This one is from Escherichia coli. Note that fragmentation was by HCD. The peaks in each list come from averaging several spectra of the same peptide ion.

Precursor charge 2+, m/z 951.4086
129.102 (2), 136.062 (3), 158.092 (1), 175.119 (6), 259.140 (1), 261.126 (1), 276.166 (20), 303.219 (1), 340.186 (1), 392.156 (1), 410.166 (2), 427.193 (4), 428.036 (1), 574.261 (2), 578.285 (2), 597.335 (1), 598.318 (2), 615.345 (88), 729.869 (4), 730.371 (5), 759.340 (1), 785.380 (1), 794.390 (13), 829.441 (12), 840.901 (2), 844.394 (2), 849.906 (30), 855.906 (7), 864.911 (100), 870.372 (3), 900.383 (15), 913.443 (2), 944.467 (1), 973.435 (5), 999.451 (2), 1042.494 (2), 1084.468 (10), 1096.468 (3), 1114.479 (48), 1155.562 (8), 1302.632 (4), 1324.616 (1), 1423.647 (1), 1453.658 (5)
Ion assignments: y1 +R 175.119, y2 +T 276.166, y5 +PIE 615.345, y6 +D 730.371, y7 +V 829.441, y8 +D 944.467, y10 +PN 1155.562, y10++ 578.285, y11 +F 1302.632, y12++ +R 729.869, y13++ +E 794.390, y1-NH3 158.092, y2-NH3 259.140, y5-H2O 597.335, y5-NH3 598.318, y13-H2O++ 785.380, int PIE 340.186
Peptide call: M(+15.99)S(+79.97)ERFPNDVDPIETR
How sure: 99%
Molecular formula: C76H121N22O31PS
Theoretical neutral mass: 1900.8026 Da
Matched intensity: 40%
Bond coverage: 10 of 14
Protein: Pyruvate dehydrogenase E1 component (aceE, P0AFG8)
Protein positions: 1-15
Species: Escherichia coli
Order taken from the database: M1-S2, P6-N7, P11-E13